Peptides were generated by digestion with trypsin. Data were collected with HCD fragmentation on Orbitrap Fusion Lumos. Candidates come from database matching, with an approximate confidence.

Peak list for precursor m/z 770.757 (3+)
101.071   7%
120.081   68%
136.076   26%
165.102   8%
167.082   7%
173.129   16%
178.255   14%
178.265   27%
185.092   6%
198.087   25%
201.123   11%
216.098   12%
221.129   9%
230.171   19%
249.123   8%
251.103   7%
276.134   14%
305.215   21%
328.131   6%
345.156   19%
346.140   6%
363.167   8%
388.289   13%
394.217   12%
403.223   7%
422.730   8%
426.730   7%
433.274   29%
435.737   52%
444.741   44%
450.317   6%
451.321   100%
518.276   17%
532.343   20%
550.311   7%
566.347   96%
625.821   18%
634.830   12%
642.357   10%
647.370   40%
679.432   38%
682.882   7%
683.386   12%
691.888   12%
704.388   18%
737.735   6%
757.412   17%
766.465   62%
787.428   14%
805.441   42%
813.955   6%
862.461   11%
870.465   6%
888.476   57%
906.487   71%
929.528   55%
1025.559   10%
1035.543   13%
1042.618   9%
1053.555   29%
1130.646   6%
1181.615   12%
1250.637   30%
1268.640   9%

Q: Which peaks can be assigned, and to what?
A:
mz,ion
101.071,imm Q
120.081,imm F
136.076,imm Y
173.129,int SI-CO
198.087,int QS-H2O
201.123,int SI
216.098,int QS
221.129,int TF-CO
249.123,int TF
251.103,int YS
276.134,int FQ
305.215,whole tag
345.156,int FQS-H2O
363.167,int FQS
433.274,b1
451.321,y1
532.343,b2
566.347,y2
647.370,b3
679.432,y3
704.388,b4
766.465,y4
787.428,b5-H2O
805.441,b5
888.476,b6-H2O
906.487,b6
929.528,y5
1025.559,a7
1035.543,b7-H2O
1042.618,y6
1053.555,b7
1181.615,b8
1250.637,b9-H2O
1268.640,b9

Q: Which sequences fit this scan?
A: (+304.21)-QVDGTTFQSIYSLDK(+304.21)
Reliability: near certain
Not ruled out: nothing close